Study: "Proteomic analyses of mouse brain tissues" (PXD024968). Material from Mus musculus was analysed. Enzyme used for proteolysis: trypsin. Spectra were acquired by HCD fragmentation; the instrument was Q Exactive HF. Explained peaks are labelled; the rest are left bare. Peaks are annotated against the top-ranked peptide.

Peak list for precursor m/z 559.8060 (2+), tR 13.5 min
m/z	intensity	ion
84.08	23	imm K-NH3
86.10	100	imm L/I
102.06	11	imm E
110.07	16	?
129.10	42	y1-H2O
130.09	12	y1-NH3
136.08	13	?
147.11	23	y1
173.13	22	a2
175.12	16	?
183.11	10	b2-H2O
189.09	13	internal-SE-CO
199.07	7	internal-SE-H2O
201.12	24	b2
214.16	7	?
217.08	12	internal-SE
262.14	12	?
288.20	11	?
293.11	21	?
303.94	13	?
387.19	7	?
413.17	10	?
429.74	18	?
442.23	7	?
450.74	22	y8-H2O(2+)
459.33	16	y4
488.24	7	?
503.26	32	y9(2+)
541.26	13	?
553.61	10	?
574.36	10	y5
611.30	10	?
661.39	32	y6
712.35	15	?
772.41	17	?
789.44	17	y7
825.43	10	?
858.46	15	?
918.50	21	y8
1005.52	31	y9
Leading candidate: ISEQSDAKLK (prob. 0.99)
Modifications: none; Calculated monoisotopic mass: 1117.5979 Da; Bonds covered: 7 of 9; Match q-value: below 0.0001; Protein: ATP synthase F(1) complex subunit alpha, mitochondrial (Atp5f1a, Q03265); Residues: 532-541; Taxon: Mus musculus; Observed mass: 1117.597 Da; Order not shown by the fragments: A7-L9